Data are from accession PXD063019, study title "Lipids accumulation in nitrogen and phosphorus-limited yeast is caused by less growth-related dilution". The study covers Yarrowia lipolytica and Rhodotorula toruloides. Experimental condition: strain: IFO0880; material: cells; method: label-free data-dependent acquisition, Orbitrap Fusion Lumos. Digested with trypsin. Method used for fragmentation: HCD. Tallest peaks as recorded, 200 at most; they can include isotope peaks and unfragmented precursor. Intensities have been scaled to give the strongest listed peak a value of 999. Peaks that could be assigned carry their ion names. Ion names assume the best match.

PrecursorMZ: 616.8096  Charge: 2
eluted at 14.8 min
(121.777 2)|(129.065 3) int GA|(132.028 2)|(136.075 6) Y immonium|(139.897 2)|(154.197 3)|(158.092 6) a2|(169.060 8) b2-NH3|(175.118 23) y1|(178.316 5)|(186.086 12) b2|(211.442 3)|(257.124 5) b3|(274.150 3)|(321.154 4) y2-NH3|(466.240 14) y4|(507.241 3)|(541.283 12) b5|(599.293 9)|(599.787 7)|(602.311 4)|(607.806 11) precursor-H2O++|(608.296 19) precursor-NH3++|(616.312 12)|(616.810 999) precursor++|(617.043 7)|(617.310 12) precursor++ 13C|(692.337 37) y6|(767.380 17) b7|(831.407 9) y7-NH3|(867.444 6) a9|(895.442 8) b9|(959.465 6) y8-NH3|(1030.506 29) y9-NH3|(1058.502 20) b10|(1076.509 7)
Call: GQAQRPEGAYR
Confidence: secure
Also possible: none in contention
PTMs: none
Chemical formula: C51H81N19O17
Cleavages seen: 6 of 10
Cleavage: one end was not made by the enzyme